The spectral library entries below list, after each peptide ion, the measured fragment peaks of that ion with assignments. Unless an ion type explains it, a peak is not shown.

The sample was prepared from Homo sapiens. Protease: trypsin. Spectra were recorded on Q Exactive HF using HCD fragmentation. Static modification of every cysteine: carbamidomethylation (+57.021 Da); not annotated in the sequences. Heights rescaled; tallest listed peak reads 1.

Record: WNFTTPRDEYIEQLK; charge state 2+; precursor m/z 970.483
136.076,0.210 = immonium Y
147.113,0.482 = y1
159.092,0.687 = immonium W
240.098,0.111 = internal-EQ-H2O
258.108,0.252 = internal-EQ
260.197,0.656 = y2
284.104,0.452 = b2-NH3
301.129,0.567 = b2
370.244,0.266 = y3-H2O
371.229,0.351 = y3-NH3
388.255,0.237 = y3
448.197,0.128 = b3
517.296,0.374 = y4
820.420,0.239 = y13 2+
903.437,0.124 = b7
961.470,0.343 = prec-H2O 2+
1018.463,0.126 = b8
1147.518,0.229 = b9
1290.664,0.348 = y10
1310.578,0.423 = b10
1423.668,0.471 = b11
1492.756,0.231 = y12
1552.711,1.000 = b12
1639.834,0.113 = y13
1680.745,0.429 = b13
1793.827,0.220 = b14
Probability: 99%

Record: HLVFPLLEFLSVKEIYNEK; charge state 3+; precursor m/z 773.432
183.148,0.096 = internal-PL-CO
211.145,0.182 = internal-PL
223.155,0.821 = a2
251.150,1.000 = b2
332.207,0.180 = b3-H2O
350.217,0.193 = b3
390.199,0.184 = y3
453.270,0.178 = internal-PLLE
497.285,0.167 = b4
553.257,0.215 = y4
707.424,0.482 = b6
911.506,0.241 = y15 2+
923.480,0.492 = y7
949.550,0.508 = b8
1109.593,0.627 = y9
Probability: 99%

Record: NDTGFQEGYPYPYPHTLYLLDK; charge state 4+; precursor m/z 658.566
199.181,0.036 = internal-LL-CO
227.176,0.050 = internal-LL
230.078,0.124 = b2
233.128,1.000 = internal-YP-CO
235.119,0.234 = internal-PH
258.109,0.037 = internal-QE
261.123,0.486 = internal-YP
262.138,0.116 = y2
276.133,0.031 = internal-FQ
315.129,0.098 = internal-QEG
331.127,0.029 = b3
358.176,0.052 = internal-PYP
370.135,0.058 = b4-H2O
375.226,0.089 = y3
388.146,0.104 = b4
488.308,0.035 = y4
501.783,0.171 = y8 2+
518.191,0.050 = b5-NH3
535.212,0.108 = b5
541.305,0.301 = y9-H2O 2+
550.312,0.445 = y9 2+
631.842,0.036 = y10 2+
651.367,0.112 = y5
663.278,0.049 = b6
680.374,0.327 = y11 2+
725.399,0.048 = internal-PHTLYL
761.897,0.132 = y12 2+
764.459,0.044 = y6
810.426,0.056 = y13 2+
831.325,0.045 = b8-H2O
832.320,0.105 = b8-NH3
849.334,0.126 = b8
865.499,0.204 = y7
985.529,0.060 = y8-NH3
1002.550,0.182 = y8
1082.604,0.051 = y9-NH3
1099.612,0.776 = y9
1262.699,0.077 = y10
1359.728,0.328 = y11
Probability: 99%